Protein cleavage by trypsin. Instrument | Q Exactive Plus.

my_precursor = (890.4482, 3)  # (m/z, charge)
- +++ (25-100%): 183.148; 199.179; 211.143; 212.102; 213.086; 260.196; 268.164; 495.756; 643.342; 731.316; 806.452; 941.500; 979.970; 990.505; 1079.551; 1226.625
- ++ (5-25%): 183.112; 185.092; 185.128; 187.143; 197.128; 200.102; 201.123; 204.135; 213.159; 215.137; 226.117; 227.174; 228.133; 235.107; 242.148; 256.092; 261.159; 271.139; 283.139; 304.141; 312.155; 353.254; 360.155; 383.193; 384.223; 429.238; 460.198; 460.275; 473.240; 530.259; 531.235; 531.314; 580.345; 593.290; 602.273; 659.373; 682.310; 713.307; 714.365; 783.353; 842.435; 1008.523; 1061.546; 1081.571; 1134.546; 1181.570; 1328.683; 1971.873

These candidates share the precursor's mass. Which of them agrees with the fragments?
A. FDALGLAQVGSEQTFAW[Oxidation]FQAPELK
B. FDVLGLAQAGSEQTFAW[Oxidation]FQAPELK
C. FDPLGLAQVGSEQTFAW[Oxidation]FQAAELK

Answer: C, FDPLGLAQVGSEQTFAW[Oxidation]FQAAELK. Matched b and y ion counts: 1 for A, 1 for B and 14 for C.

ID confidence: 90%
Annotated peaks: 260.20 y_2; 460.28 y_4; 531.31 y_5; 659.37 y_6; 806.45 y_7; 1008.52 y_8; 1079.55 y_9; 1226.63 y_10; 360.16 b_3; 473.24 b_4; 530.26 b_5; 643.34 b_6; 842.44 b_8; 941.50 b_9; 990.51 y_8-H2O; 495.76 y_8-H2O++; 1061.55 y_9-H2O; 235.11 a_2; 183.15 internal PL-CO; 185.09 internal DP-CO; 185.13 internal LA; 200.10 internal AQ; 211.14 internal PL; 213.09 internal DP; 228.13 internal QV; 242.15 internal GLA; 268.16 internal PLG; 271.14 internal QAA; 383.19 internal DPLG; 580.35 internal PLGLAQ